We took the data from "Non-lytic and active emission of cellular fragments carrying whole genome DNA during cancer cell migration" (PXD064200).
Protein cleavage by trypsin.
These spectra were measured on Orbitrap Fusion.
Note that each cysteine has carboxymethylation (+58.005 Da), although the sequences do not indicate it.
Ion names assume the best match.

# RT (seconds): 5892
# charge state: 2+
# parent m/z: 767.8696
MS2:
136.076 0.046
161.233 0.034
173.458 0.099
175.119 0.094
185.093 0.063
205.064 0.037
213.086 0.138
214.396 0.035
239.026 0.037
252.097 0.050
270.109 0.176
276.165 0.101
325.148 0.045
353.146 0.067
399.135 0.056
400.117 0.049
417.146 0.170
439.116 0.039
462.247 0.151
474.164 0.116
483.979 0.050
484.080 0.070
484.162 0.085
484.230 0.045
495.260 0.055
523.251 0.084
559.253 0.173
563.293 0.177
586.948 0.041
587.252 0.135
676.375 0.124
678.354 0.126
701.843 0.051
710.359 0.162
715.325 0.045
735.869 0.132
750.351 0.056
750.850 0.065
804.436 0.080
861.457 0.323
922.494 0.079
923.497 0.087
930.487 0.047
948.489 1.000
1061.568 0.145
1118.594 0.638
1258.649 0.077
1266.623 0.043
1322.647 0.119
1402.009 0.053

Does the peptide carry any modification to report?
Yes, the following: oxidation on M4.

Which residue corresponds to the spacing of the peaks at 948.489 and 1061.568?
The residue mass of leucine or isoleucine (L/I) is 113.084, which matches the gap of 113.079.

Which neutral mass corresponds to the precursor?
That works out to 1533.725 Da: (m/z − 1.00728) × 2.

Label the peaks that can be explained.
y1 +R (175.119), y2 +T (276.165), y3 +W (462.247), y4 +T (563.293), y5 +L (676.375), y6 +Q (804.436), y7 +G (861.457), y8 +S (948.489), y9 +I (1061.568), y10 +G (1118.594), y12 +GM(+15.99) (1322.647), y13++ +P (710.359), b2 +DP (213.086), b3 +G (270.109), b4 +M(+15.99) (417.146), b5 +G (474.164), b6 +I (587.252), y8-H2O (930.487), y12-CH4SO (1258.649), y13-CH4SO++ (678.354), y13-NH3++ (701.843), b3-H2O (252.097), b4-CH4SO (353.146), b4-H2O (399.135), b6-CH4SO (523.251), a2 (185.093), a6 (559.253), precursor-CH4SO++ (735.869), internal GM(+15.99) (205.064)

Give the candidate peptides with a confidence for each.
* DPGM(+15.99)GISGQLTWTR, 0.99

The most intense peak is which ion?
Peak at m/z 948.489, assigned y8: the last 8 residues (SGQLTWTR), charge 1+.

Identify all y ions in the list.
y1, y2, y3, y4, y5, y6, y7, y8, y9, y10, y12 and y13.

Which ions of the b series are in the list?
b2, b3, b4, b5 and b6.

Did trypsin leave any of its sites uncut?
Missed cleavages: none.